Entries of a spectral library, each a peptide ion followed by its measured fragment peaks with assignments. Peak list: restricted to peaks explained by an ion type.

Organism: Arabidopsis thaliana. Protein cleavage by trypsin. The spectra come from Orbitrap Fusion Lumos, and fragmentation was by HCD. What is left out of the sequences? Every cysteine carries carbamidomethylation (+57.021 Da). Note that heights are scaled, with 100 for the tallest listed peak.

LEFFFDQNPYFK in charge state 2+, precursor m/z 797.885
120.081[90] [Imm-F]
129.103[13] [y1-H2O+]
130.087[8] [y1-NH3+]
136.076[9] [Imm-Y]
147.114[11] [y1+]
215.140[65] [a2+]
233.130[10] [int. PY-CO]
243.112[5] [int. QN]
243.135[100] [b2+]
244.093[7] [int. DQ]
249.124[7] [int. EF-CO]
259.107[4] [int. EF-H2O]
261.125[15] [int. PY]
267.150[40] [int. FF-CO]
277.120[7] [int. EF]
294.183[27] [y2+]
295.145[19] [int. FF]
358.138[7] [int. DQN]
390.203[19] [b3+]
406.176[2] [int. EFF-H2O]
408.190[8] [int. PYF]
410.172[5] [int. FFD]
424.189[3] [int. EFF]
457.244[6] [y3+]
505.205[8] [int. FDQN]
554.299[70] [y4+]
651.318[6] [y5-NH3+]
668.342[13] [y5+]
779.376[10] [y6-NH3+]
911.429[27] [y7+]
1058.498[43] [y8+]
1205.567[18] [y9+]
1206.573[18] [y9+ M+1]
1352.634[10] [y10+]
Confidence: 99%